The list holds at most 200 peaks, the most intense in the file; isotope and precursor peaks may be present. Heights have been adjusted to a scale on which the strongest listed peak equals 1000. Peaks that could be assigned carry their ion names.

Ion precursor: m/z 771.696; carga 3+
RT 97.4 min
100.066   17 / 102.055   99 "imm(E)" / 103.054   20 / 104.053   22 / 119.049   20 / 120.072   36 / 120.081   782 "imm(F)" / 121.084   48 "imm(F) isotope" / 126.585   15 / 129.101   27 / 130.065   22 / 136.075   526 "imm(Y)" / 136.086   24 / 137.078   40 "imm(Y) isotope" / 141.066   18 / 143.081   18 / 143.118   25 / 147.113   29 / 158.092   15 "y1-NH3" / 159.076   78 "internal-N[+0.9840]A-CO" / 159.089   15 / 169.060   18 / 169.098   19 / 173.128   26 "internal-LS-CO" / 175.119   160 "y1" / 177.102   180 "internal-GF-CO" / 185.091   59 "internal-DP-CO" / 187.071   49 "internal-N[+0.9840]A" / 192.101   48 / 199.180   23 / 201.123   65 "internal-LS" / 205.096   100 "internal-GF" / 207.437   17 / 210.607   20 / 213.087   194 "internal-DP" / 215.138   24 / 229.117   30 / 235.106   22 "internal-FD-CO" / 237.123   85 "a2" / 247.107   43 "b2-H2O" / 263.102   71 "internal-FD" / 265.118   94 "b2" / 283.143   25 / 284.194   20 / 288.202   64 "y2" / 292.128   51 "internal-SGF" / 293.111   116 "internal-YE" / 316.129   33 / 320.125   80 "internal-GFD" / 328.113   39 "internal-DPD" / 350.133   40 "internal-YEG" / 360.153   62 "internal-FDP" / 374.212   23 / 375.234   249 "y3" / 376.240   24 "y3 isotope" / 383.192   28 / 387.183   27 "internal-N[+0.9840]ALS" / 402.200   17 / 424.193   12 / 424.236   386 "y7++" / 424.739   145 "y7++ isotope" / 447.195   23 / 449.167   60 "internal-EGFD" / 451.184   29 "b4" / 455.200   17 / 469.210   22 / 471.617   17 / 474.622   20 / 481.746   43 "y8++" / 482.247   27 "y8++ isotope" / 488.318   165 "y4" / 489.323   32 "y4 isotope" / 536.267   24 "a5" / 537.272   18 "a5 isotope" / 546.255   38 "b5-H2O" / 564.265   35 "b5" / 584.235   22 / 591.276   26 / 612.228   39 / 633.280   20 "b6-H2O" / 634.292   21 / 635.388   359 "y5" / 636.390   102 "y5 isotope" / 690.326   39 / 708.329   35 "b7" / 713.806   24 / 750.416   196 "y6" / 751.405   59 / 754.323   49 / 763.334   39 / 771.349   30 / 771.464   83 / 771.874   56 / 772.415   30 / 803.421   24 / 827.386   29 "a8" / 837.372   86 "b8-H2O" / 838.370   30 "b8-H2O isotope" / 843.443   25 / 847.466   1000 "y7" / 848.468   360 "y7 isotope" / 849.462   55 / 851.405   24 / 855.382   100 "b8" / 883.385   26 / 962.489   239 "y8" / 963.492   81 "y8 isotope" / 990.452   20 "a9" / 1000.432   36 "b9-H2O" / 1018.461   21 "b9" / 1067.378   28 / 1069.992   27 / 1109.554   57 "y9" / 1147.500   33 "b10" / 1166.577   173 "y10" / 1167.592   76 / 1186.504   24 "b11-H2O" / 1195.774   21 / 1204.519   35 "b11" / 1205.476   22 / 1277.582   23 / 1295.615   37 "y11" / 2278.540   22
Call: YTN[+0.9840]ALSGFYEGFDPDFISIR
How sure: confident
Matched intensity: 82%
Cleavages seen: 16 of 19

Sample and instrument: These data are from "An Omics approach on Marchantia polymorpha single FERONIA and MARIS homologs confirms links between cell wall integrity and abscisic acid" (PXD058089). This one is from Marchantia polymorpha. The digesting enzyme was trypsin. Instrument: Q Exactive Plus; fragmentation: HCD.